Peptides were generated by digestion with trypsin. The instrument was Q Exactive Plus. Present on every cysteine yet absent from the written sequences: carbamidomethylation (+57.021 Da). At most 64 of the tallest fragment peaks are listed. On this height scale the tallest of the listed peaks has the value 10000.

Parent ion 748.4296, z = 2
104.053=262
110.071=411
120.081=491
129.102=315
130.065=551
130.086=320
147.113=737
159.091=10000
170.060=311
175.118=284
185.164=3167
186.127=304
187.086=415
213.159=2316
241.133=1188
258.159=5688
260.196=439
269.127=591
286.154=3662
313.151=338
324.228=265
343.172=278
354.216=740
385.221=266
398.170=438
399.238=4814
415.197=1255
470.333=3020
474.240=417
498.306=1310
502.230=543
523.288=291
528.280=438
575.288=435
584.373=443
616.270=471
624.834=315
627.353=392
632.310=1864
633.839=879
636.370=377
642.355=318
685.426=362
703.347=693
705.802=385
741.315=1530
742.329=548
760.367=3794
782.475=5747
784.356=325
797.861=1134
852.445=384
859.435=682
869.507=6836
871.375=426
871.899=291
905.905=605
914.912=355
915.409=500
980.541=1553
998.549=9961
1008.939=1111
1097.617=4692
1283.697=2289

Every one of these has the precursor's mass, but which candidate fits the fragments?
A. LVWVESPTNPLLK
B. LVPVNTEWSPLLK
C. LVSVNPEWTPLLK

Final answer: A, LVWVESPTNPLLK.

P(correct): 0.99
What each peak is: {"129.10": "y1-H2O", "130.09": "y1-NH3", "147.11": "y1", "159.09": "immonium W", "185.16": "a2", "213.16": "b2", "258.16": "internal VW-CO", "260.20": "y2", "286.15": "internal VW", "313.15": "internal PTN", "324.23": "internal PLL", "385.22": "internal VWV", "399.24": "b3", "415.20": "internal WVE", "470.33": "y4", "498.31": "b4", "502.23": "internal WVES", "523.29": "internal PTNPL", "584.37": "y5", "627.35": "b5", "633.84": "y11-NH3 2+", "636.37": "internal PTNPLL", "642.36": "y11 2+", "685.43": "y6", "782.48": "y7", "869.51": "y8", "980.54": "y9-H2O", "998.55": "y9", "1097.62": "y10", "1283.70": "y11"}